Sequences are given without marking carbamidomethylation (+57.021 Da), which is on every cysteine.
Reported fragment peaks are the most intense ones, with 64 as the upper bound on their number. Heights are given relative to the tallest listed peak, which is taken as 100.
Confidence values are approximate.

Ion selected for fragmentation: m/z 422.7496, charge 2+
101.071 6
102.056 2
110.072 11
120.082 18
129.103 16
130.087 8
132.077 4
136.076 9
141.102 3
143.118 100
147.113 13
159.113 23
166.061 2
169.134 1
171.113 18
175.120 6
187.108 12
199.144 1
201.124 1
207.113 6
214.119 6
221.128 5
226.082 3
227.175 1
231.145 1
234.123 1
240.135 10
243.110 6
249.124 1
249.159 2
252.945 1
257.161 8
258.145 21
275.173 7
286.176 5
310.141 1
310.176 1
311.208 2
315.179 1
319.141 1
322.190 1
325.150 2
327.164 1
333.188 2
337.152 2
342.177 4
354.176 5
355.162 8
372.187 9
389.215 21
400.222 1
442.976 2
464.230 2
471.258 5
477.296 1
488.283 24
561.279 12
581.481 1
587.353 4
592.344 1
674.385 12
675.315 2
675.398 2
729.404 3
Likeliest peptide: GLSVVNQK
Match confidence: very high
Modified residues: none
Calculated mass: 843.4814 Da
Mass error: +3.8 ppm
Bonds covered: 6 of 7
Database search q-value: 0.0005
Protein match: CTP synthase (pyrG, A0A0B7GX09)
Location: 33-40
Precursor neutral mass: 843.485 Da
Residues whose order the peaks leave open: G1-L2
Peak labels:
143.118  a2+
488.283  y4+
159.113  int SV-CO
258.145  b3+
389.215  y3+
171.113  b2+
129.103  y1-H2O+
147.113  y1+
674.385  y6+
187.108  int SV
240.135  b3-H2O+
372.187  y3-NH3+
130.087  y1-NH3+
257.161  y2-H2O+
275.173  y2+
243.110  int NQ
214.119  int VN
101.071  imm Q
286.176  int SVV
471.258  y4-NH3+
587.353  y5+
342.177  int VNQ
400.222  int SVVN
199.144  int VV
201.124  int LS

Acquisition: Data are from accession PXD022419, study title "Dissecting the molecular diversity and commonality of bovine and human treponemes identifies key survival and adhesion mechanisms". Comparative genomics of bovine digital dermatitis treponemes, human treponemes and a bovine gastrointestinal treponeme, supported by shotgun proteomics of the sequenced strains grown in routine culture. Proteomes were used to confirm expression of genes unique to bovine strains, such as the phosphate utilisation cluster and the mannuronic acid sugar pathway. Experimental condition: material: cell pellet. Digest: trypsin. The mass spectrometer was Q Exactive.